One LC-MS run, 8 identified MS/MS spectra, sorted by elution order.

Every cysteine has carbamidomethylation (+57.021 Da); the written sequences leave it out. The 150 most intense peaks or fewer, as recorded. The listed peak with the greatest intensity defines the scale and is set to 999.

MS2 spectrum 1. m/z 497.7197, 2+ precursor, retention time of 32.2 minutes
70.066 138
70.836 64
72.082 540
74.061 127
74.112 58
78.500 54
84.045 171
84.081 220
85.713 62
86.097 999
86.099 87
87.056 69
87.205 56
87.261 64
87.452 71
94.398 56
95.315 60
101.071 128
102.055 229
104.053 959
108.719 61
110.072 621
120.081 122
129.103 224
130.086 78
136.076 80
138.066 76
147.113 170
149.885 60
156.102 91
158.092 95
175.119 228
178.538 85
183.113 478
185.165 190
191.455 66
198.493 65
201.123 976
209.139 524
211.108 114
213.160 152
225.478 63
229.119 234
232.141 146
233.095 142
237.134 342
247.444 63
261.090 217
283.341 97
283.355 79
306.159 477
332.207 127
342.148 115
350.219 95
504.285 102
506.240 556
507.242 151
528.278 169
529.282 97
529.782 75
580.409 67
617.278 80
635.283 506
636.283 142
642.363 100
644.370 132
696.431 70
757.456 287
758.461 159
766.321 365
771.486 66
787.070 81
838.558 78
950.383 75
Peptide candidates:
* EVMEAEMR 99%
Measured neutral mass: 993.425 Da
Annotated peaks:
  175.119 y1
  306.159 y2
  506.240 y4
  635.283 y5
  766.321 y6
  229.119 b2
  158.092 y1-NH3
  617.278 y5-H2O
  211.108 b2-H2O
  342.148 b3-H2O
  102.055 a1
  201.123 a2
  72.082 immonium V
  84.045 immonium E-H2O
  104.053 immonium M
  507.242 y4+i
  636.283 y5+i

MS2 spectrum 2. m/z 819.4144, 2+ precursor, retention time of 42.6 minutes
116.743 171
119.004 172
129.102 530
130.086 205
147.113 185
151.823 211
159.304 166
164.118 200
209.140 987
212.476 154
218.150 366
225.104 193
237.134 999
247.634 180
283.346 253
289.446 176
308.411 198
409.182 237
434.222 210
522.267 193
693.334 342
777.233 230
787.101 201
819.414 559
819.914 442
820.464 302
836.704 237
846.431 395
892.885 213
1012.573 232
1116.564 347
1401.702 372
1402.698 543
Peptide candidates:
* HVGDLGNVTAGGDNIAK 90%
Measured neutral mass: 1636.814 Da
Annotated peaks:
  147.113 y1
  218.150 y2
  846.431 y9
  1116.564 y12
  1401.702 y15
  237.134 b2
  409.182 b4
  522.267 b5
  693.334 b7
  129.102 y1-H2O
  130.086 y1-NH3
  209.140 a2
  819.414 precursor²⁺
  819.914 precursor²⁺+i
  1402.698 y15+i

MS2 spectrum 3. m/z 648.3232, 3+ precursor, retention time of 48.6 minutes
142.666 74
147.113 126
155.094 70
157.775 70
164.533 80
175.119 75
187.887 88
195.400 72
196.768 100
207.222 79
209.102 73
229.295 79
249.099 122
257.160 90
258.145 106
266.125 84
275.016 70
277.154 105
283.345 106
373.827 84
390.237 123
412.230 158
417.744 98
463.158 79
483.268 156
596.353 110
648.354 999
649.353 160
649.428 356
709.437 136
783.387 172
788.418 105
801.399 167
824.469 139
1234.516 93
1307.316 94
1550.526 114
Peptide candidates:
* KVEELDSACSDLLAHQK 90%
Measured neutral mass: 1941.948 Da
Annotated peaks:
  147.113 y1
  412.230 y3
  483.268 y4
  596.353 y5
  709.437 y6
  824.469 y7
  801.399 b7
  1234.516 b11
  257.160 y2-H2O
  258.145 y2-NH3
  783.387 b7-H2O

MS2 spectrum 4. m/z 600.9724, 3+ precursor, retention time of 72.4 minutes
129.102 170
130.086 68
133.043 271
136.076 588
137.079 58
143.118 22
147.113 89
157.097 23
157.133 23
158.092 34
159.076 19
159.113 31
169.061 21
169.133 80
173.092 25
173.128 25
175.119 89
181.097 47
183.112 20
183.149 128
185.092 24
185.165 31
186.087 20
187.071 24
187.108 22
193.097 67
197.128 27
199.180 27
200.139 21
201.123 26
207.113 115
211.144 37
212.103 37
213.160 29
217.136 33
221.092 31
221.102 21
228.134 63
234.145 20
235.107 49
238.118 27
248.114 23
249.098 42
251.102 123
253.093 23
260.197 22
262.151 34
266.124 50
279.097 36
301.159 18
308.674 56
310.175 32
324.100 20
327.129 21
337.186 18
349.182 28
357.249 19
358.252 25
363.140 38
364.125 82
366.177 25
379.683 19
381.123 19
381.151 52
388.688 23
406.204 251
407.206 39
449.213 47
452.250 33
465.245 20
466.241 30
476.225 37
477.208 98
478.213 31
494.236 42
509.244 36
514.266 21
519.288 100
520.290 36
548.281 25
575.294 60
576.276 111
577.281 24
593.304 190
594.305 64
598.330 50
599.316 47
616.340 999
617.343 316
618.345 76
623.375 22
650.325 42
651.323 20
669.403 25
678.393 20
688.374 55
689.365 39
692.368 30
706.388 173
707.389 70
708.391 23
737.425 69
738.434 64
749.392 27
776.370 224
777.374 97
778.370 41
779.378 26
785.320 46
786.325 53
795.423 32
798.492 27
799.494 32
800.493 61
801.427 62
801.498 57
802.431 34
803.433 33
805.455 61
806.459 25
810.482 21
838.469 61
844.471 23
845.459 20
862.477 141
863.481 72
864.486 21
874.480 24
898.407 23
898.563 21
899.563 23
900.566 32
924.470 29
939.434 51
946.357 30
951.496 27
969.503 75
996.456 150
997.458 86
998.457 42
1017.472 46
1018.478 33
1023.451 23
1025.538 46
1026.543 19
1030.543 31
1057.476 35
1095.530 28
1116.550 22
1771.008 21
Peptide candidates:
* QHDIVIVGYCPIGSSR 99%
Measured neutral mass: 1799.895 Da
Annotated peaks:
  175.119 y1
  262.151 y2
  349.182 y3
  406.204 y4
  519.288 y5
  616.340 y6
  308.674 y6²⁺
  776.370 y7
  388.688 y7²⁺
  939.434 y8
  996.456 y9
  1095.530 y10
  266.124 b2
  381.151 b3
  494.236 b4
  593.304 b5
  706.388 b6
  805.455 b7
  862.477 b8
  1025.538 b9
  158.092 y1-NH3
  598.330 y6-H2O
  599.316 y6-NH3
  379.683 y7-H2O²⁺
  248.114 b2-H2O
  249.098 b2-NH3
  363.140 b3-H2O
  364.125 b3-NH3
  476.225 b4-H2O
  477.208 b4-NH3
  575.294 b5-H2O
  576.276 b5-NH3
  688.374 b6-H2O
  689.365 b6-NH3
  844.471 b8-H2O
  466.241 a4
  678.393 a6
  129.102 internal VG-CO
  157.097 internal VG
  183.149 internal PI-CO
  185.165 internal IV-CO
  193.097 internal GY-CO
  211.144 internal PI
  213.160 internal IV
  221.092 internal GY
  253.093 internal HD
  324.100 internal YC
  366.177 internal HDI
  381.123 internal GYC
  465.245 internal HDIV
  133.043 immonium C(cam)
  136.076 immonium Y
  137.079 immonium Y+i
  407.206 y4+i
  478.213 b4-NH3+i
  520.290 y5+i
  577.281 b5-NH3+i
  594.305 b5+i
  617.343 y6+i
  618.345 y6+2i
  707.389 b6+i
  708.391 b6+2i
  777.374 y7+i
  806.459 b7+i
  863.481 b8+i
  864.486 b8+2i
  997.458 y9+i
  998.457 y9+2i
  1026.543 b9+i

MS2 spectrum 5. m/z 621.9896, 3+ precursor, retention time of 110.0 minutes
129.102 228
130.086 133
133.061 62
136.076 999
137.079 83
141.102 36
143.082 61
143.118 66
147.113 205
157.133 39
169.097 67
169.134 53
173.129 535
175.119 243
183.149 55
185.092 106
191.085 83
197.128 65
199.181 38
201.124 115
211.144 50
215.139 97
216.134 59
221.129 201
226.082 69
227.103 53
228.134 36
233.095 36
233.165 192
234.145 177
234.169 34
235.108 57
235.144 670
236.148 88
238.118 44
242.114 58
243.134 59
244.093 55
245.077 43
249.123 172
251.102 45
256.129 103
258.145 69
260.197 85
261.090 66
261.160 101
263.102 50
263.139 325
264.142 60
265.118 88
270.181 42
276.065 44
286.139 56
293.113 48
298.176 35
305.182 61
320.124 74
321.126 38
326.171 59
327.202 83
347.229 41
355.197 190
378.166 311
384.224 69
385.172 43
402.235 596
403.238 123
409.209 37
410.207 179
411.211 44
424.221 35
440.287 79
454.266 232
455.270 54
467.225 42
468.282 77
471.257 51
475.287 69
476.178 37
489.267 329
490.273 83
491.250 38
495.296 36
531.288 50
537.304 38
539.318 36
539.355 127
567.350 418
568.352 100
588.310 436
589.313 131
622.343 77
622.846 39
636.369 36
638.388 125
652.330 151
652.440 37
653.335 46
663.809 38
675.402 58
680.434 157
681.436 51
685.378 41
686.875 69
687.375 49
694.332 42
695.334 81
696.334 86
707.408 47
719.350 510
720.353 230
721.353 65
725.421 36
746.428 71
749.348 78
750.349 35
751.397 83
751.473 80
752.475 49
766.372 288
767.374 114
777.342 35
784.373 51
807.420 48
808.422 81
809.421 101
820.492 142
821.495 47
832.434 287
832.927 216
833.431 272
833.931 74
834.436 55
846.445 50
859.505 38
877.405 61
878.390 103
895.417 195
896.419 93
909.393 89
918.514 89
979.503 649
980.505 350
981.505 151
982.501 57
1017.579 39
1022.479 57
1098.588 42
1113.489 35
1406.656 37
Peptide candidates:
* LPSGLVIASMENYSPASK 99%
Measured neutral mass: 1862.947 Da
Annotated peaks:
  147.113 y1
  234.145 y2
  305.182 y3
  402.235 y4
  489.267 y5
  652.330 y6
  766.372 y7
  895.417 y8
  1113.489 y10
  211.144 b2
  298.176 b3
  355.197 b4
  468.282 b5
  567.350 b6
  680.434 b7
  751.473 b8
  1098.588 b11
  129.102 y1-H2O
  130.086 y1-NH3
  216.134 y2-H2O
  384.224 y4-H2O
  471.257 y5-H2O
  749.348 y7-NH3
  877.405 y8-H2O
  878.390 y8-NH3
  820.492 b9-H2O
  183.149 a2
  270.181 a3
  327.202 a4
  440.287 a5
  539.355 a6
  652.440 a7
  238.118 internal SPA-H2O
  242.114 internal PSG
  256.129 internal SPA
  258.145 internal SGL
  454.266 internal PSGLV
  136.076 immonium Y
  137.079 immonium Y+i
  403.238 y4+i
  455.270 internal PSGLV+i
  490.273 y5+i
  568.352 b6+i
  653.335 y6+i
  681.436 b7+i
  750.349 y7-NH3+i
  752.475 b8+i
  767.374 y7+i
  821.495 b9-H2O+i
  896.419 y8+i

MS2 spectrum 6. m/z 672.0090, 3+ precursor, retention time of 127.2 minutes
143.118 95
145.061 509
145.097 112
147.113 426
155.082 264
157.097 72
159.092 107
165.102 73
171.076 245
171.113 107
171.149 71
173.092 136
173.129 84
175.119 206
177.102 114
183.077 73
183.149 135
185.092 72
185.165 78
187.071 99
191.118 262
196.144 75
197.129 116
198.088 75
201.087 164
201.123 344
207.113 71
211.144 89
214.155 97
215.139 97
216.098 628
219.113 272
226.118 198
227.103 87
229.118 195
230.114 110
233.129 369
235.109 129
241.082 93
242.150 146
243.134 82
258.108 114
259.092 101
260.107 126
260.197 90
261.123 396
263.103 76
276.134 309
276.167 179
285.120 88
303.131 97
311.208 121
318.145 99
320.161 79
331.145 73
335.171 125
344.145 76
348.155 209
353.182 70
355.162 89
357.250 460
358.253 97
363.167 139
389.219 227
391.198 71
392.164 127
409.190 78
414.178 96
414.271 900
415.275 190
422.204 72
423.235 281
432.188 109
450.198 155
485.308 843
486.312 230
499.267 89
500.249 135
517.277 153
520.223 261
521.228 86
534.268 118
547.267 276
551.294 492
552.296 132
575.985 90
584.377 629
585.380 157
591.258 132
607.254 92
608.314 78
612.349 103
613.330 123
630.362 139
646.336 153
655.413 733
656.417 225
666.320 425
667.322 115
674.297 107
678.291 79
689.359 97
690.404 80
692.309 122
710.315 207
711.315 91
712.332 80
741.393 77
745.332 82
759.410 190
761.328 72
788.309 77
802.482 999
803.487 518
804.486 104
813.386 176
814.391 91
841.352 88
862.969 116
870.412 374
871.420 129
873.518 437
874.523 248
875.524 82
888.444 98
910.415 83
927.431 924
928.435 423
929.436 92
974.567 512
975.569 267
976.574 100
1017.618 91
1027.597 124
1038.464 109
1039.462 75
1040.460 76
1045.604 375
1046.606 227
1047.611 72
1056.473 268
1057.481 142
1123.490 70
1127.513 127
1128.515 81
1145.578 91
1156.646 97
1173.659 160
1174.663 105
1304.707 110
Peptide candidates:
* SGAFSPYMQATAFAVAGPLK 99%
Measured neutral mass: 2013.005 Da
Annotated peaks:
  147.113 y1
  260.197 y2
  357.250 y3
  414.271 y4
  485.308 y5
  584.377 y6
  655.413 y7
  802.482 y8
  873.518 y9
  974.567 y10
  1045.604 y11
  1173.659 y12
  1304.707 y13
  145.061 b2
  216.098 b3
  363.167 b4
  450.198 b5
  710.315 b7
  841.352 b8
  1040.460 b10
  1027.597 y11-H2O
  1156.646 y12-NH3
  198.088 b3-H2O
  432.188 b5-H2O
  692.309 b7-H2O
  1123.490 b11-H2O
  335.171 a4
  422.204 a5
  143.118 internal AV-CO
  145.097 internal AT-CO
  155.082 internal GP
  157.097 internal SP-CO
  171.113 internal AV
  173.092 internal AT
  183.149 internal PL-CO
  185.092 internal SP
  191.118 internal AF-CO
  207.113 internal FS-CO
  211.144 internal PL
  219.113 internal AF
  226.118 internal AGP
  233.129 internal PY-CO
  235.109 internal FS
  242.150 internal AVA
  260.107 internal MQ
  261.123 internal PY
  276.134 internal GAF
  320.161 internal TAF
  331.145 internal MQA
  348.155 internal SPY
  389.219 internal AFAV
  391.198 internal ATAF
  392.164 internal PYM
  520.223 internal PYMQ
  591.258 internal PYMQA
  358.253 y3+i
  415.275 y4+i
  486.312 y5+i
  521.228 internal PYMQ+i
  585.380 y6+i
  656.417 y7+i
  711.315 b7+i
  803.487 y8+i
  804.486 y8+2i
  874.523 y9+i
  875.524 y9+2i
  975.569 y10+i
  976.574 y10+2i
  1046.606 y11+i
  1047.611 y11+2i
  1174.663 y12+i

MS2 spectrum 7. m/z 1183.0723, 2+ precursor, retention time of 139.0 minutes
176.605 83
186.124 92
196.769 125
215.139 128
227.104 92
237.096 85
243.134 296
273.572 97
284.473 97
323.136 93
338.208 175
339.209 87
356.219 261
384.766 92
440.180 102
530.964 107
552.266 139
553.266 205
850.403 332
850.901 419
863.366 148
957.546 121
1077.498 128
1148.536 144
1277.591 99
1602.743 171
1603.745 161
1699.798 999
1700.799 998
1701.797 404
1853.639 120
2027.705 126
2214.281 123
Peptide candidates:
* ELLFYPPEVEATITGESCPGR 90%
Measured neutral mass: 2364.130 Da
Annotated peaks:
  863.366 y8
  1077.498 y10
  1148.536 y11
  1277.591 y12
  1602.743 y15
  1699.798 y16
  850.403 y16²⁺
  243.134 b2
  356.219 b3
  338.208 b3-H2O
  215.139 a2
  227.104 internal PE
  552.266 internal PPEVE
  339.209 b3-H2O+i
  850.901 y16²⁺+i
  1603.745 y15+i
  1700.799 y16+i
  1701.797 y16+2i

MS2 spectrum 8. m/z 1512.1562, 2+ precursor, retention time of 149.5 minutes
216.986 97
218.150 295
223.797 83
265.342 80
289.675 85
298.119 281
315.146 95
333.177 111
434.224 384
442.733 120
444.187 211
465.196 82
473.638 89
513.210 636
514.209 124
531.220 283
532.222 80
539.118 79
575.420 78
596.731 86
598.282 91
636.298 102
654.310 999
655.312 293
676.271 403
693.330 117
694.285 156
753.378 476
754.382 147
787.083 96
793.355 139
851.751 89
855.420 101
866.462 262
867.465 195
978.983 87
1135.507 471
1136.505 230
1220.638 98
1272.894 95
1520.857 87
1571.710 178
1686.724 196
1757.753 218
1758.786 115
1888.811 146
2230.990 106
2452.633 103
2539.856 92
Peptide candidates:
* [+42.0106]-SWQSYVDNLMADGSCQDSAIVGYTDAK 99%
Measured neutral mass: 3022.298 Da
Annotated peaks:
  218.150 y2
  333.177 y3
  434.224 y4
  654.310 y6
  753.378 y7
  866.462 y8
  1571.710 y15
  1686.724 y16
  1757.753 y17
  1888.811 y18
  444.187 b3
  531.220 b4
  694.285 b5
  793.355 b6
  1135.507 b9
  636.298 y6-H2O
  298.119 b2-H2O
  513.210 b4-H2O
  676.271 b5-H2O
  315.146 internal WQ
  465.196 internal SYVD
  514.209 b4-H2O+i
  532.222 b4+i
  655.312 y6+i
  754.382 y7+i
  867.465 y8+i
  1136.505 b9+i

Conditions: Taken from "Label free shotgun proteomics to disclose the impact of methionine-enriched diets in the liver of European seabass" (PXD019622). Species of origin: Dicentrarchus labrax. The sample: material: liver; time: 85 days of feeding. Protease for the digest: trypsin. These spectra were measured on Q Exactive.